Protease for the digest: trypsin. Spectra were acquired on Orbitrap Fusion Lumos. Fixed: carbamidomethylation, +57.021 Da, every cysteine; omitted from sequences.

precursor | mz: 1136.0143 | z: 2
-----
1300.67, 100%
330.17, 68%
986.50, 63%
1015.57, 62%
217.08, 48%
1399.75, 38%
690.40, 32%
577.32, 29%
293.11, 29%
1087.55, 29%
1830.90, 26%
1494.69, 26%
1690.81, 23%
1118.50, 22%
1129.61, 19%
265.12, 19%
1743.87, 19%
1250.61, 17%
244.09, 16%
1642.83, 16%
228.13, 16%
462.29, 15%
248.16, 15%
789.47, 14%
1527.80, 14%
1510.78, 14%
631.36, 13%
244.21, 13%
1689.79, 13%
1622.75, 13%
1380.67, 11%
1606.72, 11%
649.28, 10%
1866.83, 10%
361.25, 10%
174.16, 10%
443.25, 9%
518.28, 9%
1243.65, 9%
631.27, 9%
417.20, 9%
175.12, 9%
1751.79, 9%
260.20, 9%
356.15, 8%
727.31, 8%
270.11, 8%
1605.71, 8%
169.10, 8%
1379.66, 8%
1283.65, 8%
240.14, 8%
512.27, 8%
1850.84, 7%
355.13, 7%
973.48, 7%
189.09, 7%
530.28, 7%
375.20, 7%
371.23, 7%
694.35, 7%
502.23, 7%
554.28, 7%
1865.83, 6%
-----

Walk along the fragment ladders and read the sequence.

Neutral precursor mass: 2270.014 Da, from m/z 1136.0143 at charge 2+.

y series | from C-terminus | start H2O + H+ (19.018):
y2 260.20: +241.18 = possibly K + L/I (order not shown)
y4 518.28: +258.08 = perhaps E + E
y5 631.36: +113.08 = L/I
y ion 986.50: +355.14 = unidentified residues
y ion 1087.55: +101.05 = T
y ion 1250.61: +163.06 = Y
y ion 1379.66: +129.05 = E
y ion 1494.69: +115.03 = D
y ion 1622.75: +128.06 = Q
y ion 1751.79: +129.04 = E
y ion 1865.83: +114.04 = N
What remains between the final y ion and the whole peptide (MH+)? 405.19 = unidentified residues

b series, reading in from the N-terminus, initial value a proton (1.007):
b2 293.11: +292.10 = possibly E + Y (order not shown)
b ion 649.28: +356.17 = unidentified residues

Between the cleavages of b 293.11 and y 1865.83, by the precursor mass: 113.09 = L/I

These singly charged ions give only part of the sequence: <gap 292.10>LNEQDEYT<gap 355.14>L<gap 258.08><gap 241.18>. Read L as L or I.

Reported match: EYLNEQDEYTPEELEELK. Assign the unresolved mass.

292.10 = EY (calculated 292.106)
355.14 = PEE (calculated 355.138)
258.08 = EE (calculated 258.085)
241.18 = LK (calculated 241.179)
Total: 2270.011 Da calculated, 2270.014 Da from the precursor.

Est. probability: 0.99
Peak assignments: y2 260.20; y4 518.28; y5 631.36; y8 986.50; y9 1087.55; y10 1250.61; y11 1379.66; y12 1494.69; y13 1622.75; y14 1751.79; y15 1865.83; b2 293.11; b5 649.28; y3-H2O 371.23; y13-NH3 1605.71; b4-H2O 502.23; b5-H2O 631.27; a2 265.12; int(PEE) 356.15; int(PEELEE) 727.31; y11 isotope 1380.67; y13-NH3 isotope 1606.72; y15 isotope 1866.83